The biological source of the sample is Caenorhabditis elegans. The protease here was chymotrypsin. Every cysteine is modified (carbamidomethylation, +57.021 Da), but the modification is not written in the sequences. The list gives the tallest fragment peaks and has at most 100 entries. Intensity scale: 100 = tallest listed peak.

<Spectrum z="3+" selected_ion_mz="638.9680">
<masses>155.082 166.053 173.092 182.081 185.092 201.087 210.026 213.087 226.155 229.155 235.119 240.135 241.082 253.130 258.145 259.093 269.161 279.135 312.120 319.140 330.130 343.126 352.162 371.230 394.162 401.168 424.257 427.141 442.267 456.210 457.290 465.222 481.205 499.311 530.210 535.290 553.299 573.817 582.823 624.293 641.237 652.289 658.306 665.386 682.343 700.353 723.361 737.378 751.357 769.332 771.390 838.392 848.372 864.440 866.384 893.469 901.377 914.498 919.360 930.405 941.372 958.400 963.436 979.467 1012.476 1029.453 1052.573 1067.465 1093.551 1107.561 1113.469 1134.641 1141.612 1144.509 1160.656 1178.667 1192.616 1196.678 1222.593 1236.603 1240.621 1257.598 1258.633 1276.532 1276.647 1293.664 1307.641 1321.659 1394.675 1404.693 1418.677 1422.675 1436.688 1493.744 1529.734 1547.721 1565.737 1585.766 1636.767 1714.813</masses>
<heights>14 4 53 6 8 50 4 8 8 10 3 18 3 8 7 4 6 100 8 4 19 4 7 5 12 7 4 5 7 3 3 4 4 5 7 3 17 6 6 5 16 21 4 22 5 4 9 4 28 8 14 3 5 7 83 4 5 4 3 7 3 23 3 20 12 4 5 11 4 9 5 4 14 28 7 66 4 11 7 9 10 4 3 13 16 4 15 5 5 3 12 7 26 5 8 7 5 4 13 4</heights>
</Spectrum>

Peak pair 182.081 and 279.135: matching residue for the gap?
Between the peaks lies a gap of 97.054, matching proline (P), for which the residue mass is 97.053.

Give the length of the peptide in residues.
Residues: 16.

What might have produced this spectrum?
AEEAEKLPKCEHVDPY
Conf.: 99%
Competing matches: none

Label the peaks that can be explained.
173.092: a2+; 182.081: y1+; 201.087: b2+; 279.135: y2+; 312.120: b3-H2O+; 330.130: b3+; 352.162: int HVD; 371.230: int EKL; 394.162: y3+; 401.168: b4+; 427.141: int CEH; 442.267: int AEKL; 481.205: int EHVD; 530.210: b5+; 652.289: int PKCEH; 658.306: b6+; 751.357: int PKCEHV; 771.390: b7+; 919.360: y7+; 1029.453: y8-H2O+; 1144.509: y9+; 1257.598: y10+; 1394.675: a12+; 1422.675: b12+; 1585.766: y13+; 1636.767: b14+; 1714.813: y14+

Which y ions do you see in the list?
y1, y2, y3, y7, y9, y10, y13 and y14.

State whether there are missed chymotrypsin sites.
Zero missed sites.